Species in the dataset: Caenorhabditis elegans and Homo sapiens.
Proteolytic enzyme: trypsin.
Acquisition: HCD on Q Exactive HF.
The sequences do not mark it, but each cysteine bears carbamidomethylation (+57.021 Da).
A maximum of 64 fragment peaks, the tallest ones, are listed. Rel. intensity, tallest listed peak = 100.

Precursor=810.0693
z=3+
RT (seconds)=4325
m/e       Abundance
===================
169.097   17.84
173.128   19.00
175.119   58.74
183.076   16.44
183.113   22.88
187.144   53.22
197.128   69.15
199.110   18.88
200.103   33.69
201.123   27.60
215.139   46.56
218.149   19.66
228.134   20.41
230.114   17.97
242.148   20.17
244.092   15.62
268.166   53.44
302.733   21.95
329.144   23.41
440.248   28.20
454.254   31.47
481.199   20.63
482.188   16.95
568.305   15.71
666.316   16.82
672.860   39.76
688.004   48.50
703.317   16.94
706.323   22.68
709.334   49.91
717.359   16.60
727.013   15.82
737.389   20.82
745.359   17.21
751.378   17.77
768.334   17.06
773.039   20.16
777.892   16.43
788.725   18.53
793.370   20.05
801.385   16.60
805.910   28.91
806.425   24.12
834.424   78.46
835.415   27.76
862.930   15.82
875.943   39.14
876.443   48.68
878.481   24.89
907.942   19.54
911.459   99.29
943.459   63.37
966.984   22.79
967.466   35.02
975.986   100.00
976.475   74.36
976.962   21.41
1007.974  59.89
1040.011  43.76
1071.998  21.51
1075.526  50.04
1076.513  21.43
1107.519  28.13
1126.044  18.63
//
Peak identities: 175.12 [y1 +R] | 454.25 [y4 +AHA] | 878.48 [y8] | 672.86 [y11++ +YFR] | 737.39 [y12++ +E] | 805.91 [y13++ +H] | 834.42 [y14++ +G] | 907.94 [y15++ +M(+15.99)] | 943.46 [y16++ +A] | 1007.97 [y17++ +E] | 1072.00 [y18++ +Q] | 1107.52 [y19++ +A] | 215.14 [b2 +LT] | 875.94 [y15-CH4SO++] | 911.46 [y16-CH4SO++] | 975.99 [y17-CH4SO++] | 1040.01 [y18-CH4SO++] | 1075.53 [y19-CH4SO++] | 197.13 [b2-H2O] | 268.17 [b3-H2O] | 187.14 [a2] | 329.14 [int. AQE] | 876.44 [y15-CH4SO++ isotope]
Proposed sequence: LTAQEAM(+15.99)GHEYFRPVVEAHAR
Estimated probability: 99%
Modifications: oxidation on M7; Mass error: +4.4 ppm; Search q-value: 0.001; Precursor neutral mass: 2427.186 Da; Residues the ladder does not order: L1-T2, Y11-R13, P14-E17, A18-A20